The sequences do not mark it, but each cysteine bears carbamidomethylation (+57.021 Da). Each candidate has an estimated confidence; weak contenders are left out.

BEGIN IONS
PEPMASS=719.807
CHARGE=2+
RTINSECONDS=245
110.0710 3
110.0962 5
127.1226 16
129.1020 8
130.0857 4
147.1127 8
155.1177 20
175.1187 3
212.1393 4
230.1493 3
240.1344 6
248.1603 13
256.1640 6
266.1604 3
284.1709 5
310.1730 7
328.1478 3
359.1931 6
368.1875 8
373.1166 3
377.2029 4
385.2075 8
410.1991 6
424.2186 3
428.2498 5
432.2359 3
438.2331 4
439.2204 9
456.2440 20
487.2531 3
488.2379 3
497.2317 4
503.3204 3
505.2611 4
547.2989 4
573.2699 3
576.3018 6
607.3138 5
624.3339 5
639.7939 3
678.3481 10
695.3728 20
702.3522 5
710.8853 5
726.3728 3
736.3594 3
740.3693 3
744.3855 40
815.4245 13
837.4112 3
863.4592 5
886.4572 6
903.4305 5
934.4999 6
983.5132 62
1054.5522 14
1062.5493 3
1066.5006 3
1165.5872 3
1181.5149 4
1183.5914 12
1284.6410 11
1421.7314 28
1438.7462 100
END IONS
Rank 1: CPDYYENNVHK
Estimated probability: 90%
Modified residues: only the fixed ones; Calculated monoisotopic mass: 1437.5983 Da; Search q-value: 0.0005; Residues the ladder does not order: E6-V9
Labelled peaks: y1+ (147.1127), y1-H2O+ (129.1020), y2+ (284.1709), y7+ (903.4305), y9+ (1181.5149), y1-NH3+ (130.0857), b3+ (373.1166), H immonium (110.0710), y10++ (639.7939), y2-H2O+ (266.1604), y8+ (1066.5006), y6+ (740.3693)

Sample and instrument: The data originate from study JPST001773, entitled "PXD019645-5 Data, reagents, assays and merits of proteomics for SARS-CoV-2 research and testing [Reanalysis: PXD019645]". Proteins were cut into peptides with trypsin. For these measurements the instrument was Orbitrap Fusion Lumos.